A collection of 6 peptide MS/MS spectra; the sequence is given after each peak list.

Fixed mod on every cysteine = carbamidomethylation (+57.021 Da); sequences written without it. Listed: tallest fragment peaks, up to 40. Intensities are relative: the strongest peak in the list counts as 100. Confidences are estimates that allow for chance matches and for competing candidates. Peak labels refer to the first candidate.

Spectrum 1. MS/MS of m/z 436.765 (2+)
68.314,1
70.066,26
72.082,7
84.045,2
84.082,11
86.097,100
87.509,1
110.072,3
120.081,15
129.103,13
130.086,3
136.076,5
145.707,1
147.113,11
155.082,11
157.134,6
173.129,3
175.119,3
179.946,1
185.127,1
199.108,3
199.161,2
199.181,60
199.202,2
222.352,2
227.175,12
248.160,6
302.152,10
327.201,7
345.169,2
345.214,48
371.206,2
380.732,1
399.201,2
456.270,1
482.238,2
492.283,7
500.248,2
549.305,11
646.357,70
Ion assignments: 147.113 [y1 +K]; 248.160 [y2 +T]; 345.214 [y3 +P]; 492.283 [y4 +F]; 549.305 [y5 +G]; 646.357 [y6 +P]; 227.175 [b2 +IL]; 129.103 [y1-H2O]; 130.086 [y1-NH3]; 327.201 [y3-H2O]; 199.181 [a2]; 155.082 [internal PG]; 199.108 [internal PT]; 302.152 [internal PGF]; 399.201 [internal PGFP]; 500.248 [internal PGFPT]; 70.066 [imm. P]; 84.082 [imm. K-NH3]; 86.097 [imm. L/I]; 120.081 [imm. F]
Candidate peptides:
- ILPGFPTK - very high
Chemical formula: C43H69N9O10

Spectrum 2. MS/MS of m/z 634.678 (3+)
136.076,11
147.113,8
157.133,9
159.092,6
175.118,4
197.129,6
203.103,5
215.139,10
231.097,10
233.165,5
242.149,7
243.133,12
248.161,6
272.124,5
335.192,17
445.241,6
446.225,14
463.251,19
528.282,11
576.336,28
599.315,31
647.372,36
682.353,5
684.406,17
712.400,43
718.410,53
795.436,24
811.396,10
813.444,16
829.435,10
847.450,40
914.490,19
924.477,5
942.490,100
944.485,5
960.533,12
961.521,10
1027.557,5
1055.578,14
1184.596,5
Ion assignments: 147.113 [y1 +K]; 248.161 [y2 +T]; 335.192 [y3 +S]; 463.251 [y4 +Q]; 576.336 [y5 +I]; 647.372 [y6 +A]; 718.410 [y7 +A]; 847.450 [y8 +E]; 960.533 [y9 +L]; 528.282 [b4]; 599.315 [b5 +A]; 712.400 [b6 +I]; 813.444 [b7 +T]; 942.490 [b8 +E]; 1055.578 [b9 +L]; 445.241 [y4-H2O]; 446.225 [y4-NH3]; 829.435 [y8-H2O]; 795.436 [b7-H2O]; 924.477 [b8-H2O]; 684.406 [a6]; 914.490 [a8]; 197.129 [internal IT-H2O]; 203.103 [internal TE-CO]; 215.139 [internal IT]; 231.097 [internal TE]; 242.149 [internal IQ]; 243.133 [internal EL]; 272.124 [internal EAA]
Candidate peptides:
- LREEAITELEAAIQSTK - very high
Chemical formula: C81H140N22O30

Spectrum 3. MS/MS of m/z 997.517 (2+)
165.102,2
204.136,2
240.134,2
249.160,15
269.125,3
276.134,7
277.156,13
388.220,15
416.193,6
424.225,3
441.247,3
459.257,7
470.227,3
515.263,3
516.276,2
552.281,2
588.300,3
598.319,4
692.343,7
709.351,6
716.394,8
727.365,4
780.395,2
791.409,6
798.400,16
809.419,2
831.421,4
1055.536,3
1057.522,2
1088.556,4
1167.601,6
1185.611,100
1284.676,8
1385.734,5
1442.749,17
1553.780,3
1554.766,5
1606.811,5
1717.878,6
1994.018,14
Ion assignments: 204.136 [y2 +GK]; 388.220 [y4 +PS]; 459.257 [y5 +A]; 588.300 [y6 +E]; 716.394 [y7 +K]; 831.421 [y8 +D]; 516.276 [y10++ +SI]; 1088.556 [y11 +G]; 1185.611 [y12 +P]; 1284.676 [y13 +V]; 1385.734 [y14 +T]; 1442.749 [y15 +G]; 1717.878 [y17 +FQ]; 277.156 [b2 +YI]; 424.225 [b3 +F]; 552.281 [b4 +Q]; 809.419 [b7 +GTV]; 1606.811 [b15]; 441.247 [y5-H2O]; 1167.601 [y12-H2O]; 1553.780 [y16-NH3]; 692.343 [b6-H2O]; 791.409 [b7-H2O]; 249.160 [a2]; 1994.018 [p]; 276.134 [internal FQ]; 470.227 [internal PGSID]; 598.319 [internal PGSIDK]
Candidate peptides:
- YIFQGTVPGSIDKEAPSGK - very high
Chemical formula: C90H140N22O29

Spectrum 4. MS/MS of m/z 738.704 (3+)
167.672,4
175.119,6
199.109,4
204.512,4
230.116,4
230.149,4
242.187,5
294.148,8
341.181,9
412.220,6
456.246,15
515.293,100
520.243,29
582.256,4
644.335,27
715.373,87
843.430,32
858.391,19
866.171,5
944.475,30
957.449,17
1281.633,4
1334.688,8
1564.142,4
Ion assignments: 175.119 [y1 +R]; 515.293 [y5]; 644.335 [y6 +E]; 715.373 [y7 +A]; 843.430 [y8 +Q]; 944.475 [y9 +T]; 242.187 [b2 +IK]; 199.109 [internal PT]; 230.116 [internal TQ]; 341.181 [internal PTAA]; 412.220 [internal PTAAA]
Candidate peptides:
- IKPTAAAASGADDTTQAEPSGVR - high
Chemical formula: C91H152N28O36

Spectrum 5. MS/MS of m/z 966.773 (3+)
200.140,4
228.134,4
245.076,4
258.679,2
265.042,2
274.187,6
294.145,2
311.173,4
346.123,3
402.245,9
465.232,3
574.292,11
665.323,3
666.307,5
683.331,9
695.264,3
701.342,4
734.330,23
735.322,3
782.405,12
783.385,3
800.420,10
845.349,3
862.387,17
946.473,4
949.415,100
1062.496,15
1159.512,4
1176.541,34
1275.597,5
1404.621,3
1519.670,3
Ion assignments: 274.187 [y2 +VR]; 402.245 [y3 +Q]; 574.292 [y5 +GD]; 734.330 [y6 +C]; 862.387 [y7 +Q]; 949.415 [y8 +S]; 1062.496 [y9 +I]; 1176.541 [y10 +N]; 1275.597 [y11 +V]; 1519.670 [y13 +DE]; 701.342 [b7]; 800.420 [b8 +V]; 845.349 [y7-NH3]; 1159.512 [y10-NH3]; 311.173 [b3-H2O]; 683.331 [b7-H2O]; 782.405 [b8-H2O]; 783.385 [b8-NH3]; 200.140 [internal NI-CO]; 228.134 [internal NI]; 245.076 [internal ED]; 346.123 [internal TED]
Candidate peptides:
- QTVEATAVYGETEDEVNISQCGDQVR - high
Chemical formula: C118H188N34O49S

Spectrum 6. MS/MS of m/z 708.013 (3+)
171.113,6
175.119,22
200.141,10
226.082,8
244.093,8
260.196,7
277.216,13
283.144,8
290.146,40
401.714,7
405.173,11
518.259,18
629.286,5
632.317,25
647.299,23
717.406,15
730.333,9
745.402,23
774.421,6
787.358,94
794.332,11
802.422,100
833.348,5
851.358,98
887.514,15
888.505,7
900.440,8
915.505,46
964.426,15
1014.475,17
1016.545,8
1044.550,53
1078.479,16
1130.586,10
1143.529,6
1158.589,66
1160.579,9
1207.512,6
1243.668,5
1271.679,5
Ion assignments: 175.119 [y1 +R]; 290.146 [y2 +D]; 405.173 [y3 +D]; 518.259 [y4 +L]; 647.299 [y5 +E]; 794.332 [y6 +M[+15.9949]]; 851.358 [y7 +G]; 1078.479 [y9 +NI]; 632.317 [b6]; 745.402 [b7 +L]; 802.422 [b8 +G]; 401.714 [b8++]; 915.505 [b9 +L]; 1044.550 [b10 +E]; 1158.589 [b11 +N]; 1271.679 [b12 +I]; 629.286 [y5-H2O]; 730.333 [y6-CH4SO]; 787.358 [y7-CH4SO]; 833.348 [y7-H2O]; 900.440 [y8-CH4SO]; 1143.529 [y10-CH4SO]; 717.406 [a7]; 774.421 [a8]; 887.514 [a9]; 171.113 [internal GL]; 226.082 [internal EN-H2O]; 244.093 [internal EN]
Candidate peptides:
- RPYTGGLGLENIGM[+15.9949]ELDDR - very high
Chemical formula: C89H144N26O32S

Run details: Organism: Verticillium dahliae JR2. Enzymatic digestion was performed using trypsin. Mass spectrometer: Q Exactive HF. Fragment peaks have been charge-reduced to 1+ wherever their charge could be determined.